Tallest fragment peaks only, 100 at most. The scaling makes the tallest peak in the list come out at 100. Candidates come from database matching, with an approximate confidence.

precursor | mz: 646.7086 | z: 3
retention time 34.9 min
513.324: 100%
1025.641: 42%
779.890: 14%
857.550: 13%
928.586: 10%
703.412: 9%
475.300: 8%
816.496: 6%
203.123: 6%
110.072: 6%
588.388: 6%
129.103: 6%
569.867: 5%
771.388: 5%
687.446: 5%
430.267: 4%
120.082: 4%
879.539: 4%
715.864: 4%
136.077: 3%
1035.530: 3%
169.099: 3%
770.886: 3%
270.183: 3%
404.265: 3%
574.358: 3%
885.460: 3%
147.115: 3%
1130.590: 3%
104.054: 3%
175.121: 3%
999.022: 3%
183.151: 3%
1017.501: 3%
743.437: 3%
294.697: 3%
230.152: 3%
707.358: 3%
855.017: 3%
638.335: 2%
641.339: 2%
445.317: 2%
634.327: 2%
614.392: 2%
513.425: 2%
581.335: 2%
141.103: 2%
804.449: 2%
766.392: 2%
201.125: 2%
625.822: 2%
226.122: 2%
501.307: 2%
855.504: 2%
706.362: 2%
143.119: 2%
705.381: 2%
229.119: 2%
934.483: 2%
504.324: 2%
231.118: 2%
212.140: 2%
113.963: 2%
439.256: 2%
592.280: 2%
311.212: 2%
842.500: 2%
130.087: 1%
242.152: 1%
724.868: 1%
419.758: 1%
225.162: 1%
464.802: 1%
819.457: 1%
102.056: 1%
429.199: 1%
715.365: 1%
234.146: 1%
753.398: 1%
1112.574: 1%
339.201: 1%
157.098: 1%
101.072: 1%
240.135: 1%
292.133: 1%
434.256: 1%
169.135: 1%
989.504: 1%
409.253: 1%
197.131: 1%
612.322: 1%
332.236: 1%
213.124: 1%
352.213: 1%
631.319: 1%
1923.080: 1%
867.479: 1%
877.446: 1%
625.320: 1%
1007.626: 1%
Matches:
1) MVPVKEGELLVELAPVSK, probability 90%
Modified residues: none; Molecular formula: C88H152N20O26S; Calculated mass: 1937.0907 Da; Error: +6.8 ppm; Intensity explained: 9%; Measured neutral mass: 1937.104 Da; Residues whose order the peaks leave open: M1-V2, P3-L10, P15-V16
Explained peaks:
203.123	a2
129.103	y1-18
430.267	y4
147.115	y1
104.054	M immonium
743.437	y7
614.392	y6
501.307	y5
231.118	b2
842.500	y8
130.087	y1-17
242.152	y5-18^2
102.056	E immonium
234.146	y2

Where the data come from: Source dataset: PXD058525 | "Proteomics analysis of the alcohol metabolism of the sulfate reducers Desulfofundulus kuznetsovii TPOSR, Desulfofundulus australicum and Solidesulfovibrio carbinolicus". Digest: trypsin. For these measurements the instrument was Orbitrap Exploris 480 and fragmentation was done by HCD.